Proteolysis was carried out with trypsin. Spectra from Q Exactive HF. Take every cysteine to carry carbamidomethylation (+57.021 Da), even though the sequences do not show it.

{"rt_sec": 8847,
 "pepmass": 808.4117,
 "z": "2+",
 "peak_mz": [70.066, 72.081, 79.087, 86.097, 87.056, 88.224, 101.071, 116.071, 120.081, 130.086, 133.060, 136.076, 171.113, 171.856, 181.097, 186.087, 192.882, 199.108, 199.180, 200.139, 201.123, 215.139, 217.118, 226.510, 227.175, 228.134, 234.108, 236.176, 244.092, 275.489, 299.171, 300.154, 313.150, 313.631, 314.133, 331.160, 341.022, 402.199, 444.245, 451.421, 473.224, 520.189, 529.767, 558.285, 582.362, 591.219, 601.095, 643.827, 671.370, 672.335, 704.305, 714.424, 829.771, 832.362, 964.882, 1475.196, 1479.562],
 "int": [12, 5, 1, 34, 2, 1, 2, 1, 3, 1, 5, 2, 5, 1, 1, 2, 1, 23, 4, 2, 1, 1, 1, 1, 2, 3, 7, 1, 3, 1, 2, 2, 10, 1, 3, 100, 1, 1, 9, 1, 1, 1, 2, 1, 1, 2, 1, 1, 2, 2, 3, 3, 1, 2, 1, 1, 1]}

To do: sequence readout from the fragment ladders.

With m/z 808.4117 and charge 2+, the precursor has a neutral mass of 1614.809 Da.

We read the y series from the C-terminus, starting from water plus a proton (19.018):
y1 133.060: +114.042 = N
y2 234.108: +101.048 = T
y3 331.160: +97.052 = P
y4 444.245: +113.085 = L/I
y5 558.285: +114.040 = N
y6 671.370: +113.085 = L/I
MH+ - last y ion: 944.45 = residues not identified by this step

Reading the b ions from the N-terminus, with a proton (1.007) as the start:
b? 520.189: +519.182 = residues not identified by this step
b? 591.219: +71.030 = A
b? 704.305: +113.086 = L/I
b? 832.362: +128.057 = Q

b 832.362 plus y 671.370 differs from the neutral mass plus two protons by 113.09 = L/I

From these steps alone: <gap 519.182>ALQLLNLPTN. Leu and Ile weigh the same, so both are written L.

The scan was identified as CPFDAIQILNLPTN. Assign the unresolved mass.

519.182: C[Carbamidomethyl]PFD, 519.179 by calculation
Peptide mass: 1614.808 Da (calculated).

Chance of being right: 99%
Peak assignments:
70.066	immonium P
86.097	immonium L/I
87.056	immonium N
101.071	immonium Q
120.081	immonium F
133.060	y1
171.113	int PT-CO
181.097	int PT-H2O
199.108	int PT
199.180	int IL-CO
200.139	int LN-CO
227.175	int IL
228.134	int LN
234.108	y2
300.154	int DAI
313.150	y3-H2O
314.133	y3-NH3
331.160	y3
444.245	y4
520.189	b4
558.285	y5
591.219	b5
671.370	y6
672.335	int PFDAIQ
704.305	b6
832.362	b7